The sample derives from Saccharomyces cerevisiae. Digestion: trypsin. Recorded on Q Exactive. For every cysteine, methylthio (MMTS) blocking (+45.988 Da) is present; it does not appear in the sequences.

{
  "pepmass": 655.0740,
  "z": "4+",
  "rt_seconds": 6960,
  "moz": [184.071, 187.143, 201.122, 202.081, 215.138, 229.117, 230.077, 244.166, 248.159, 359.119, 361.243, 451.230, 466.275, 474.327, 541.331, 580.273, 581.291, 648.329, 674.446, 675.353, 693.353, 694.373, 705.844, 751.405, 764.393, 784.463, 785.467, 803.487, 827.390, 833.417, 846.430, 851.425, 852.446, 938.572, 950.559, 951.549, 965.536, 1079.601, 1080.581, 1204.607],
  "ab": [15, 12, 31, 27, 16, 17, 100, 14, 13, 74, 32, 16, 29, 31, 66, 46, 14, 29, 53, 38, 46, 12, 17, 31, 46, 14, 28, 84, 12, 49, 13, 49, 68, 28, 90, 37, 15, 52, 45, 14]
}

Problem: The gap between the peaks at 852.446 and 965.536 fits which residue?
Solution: The residue mass of leucine or isoleucine (L/I) is 113.084, which matches the gap of 113.090.

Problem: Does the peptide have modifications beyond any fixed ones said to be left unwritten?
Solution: No, none.

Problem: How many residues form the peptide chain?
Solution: It has 23 residues.

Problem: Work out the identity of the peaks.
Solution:
int(DQD): 359.119
y7: 852.446
b8-H2O: 833.417
b8: 851.425
b5: 580.273
b6: 693.353
b7: 764.393
y9: 1080.581
b6-H2O: 675.353
y6: 751.405
y11^2: 648.329
y3: 466.275
y12^2: 705.844
b4: 451.230
y8: 965.536
y14^2: 827.390

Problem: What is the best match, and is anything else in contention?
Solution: ALHEELASLDQDNTDLTGLDKYR (high, 99%)

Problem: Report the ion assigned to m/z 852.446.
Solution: Assignment for m/z 852.446: y7, i.e. the last 7 residues (TGLDKYR), charge 1+.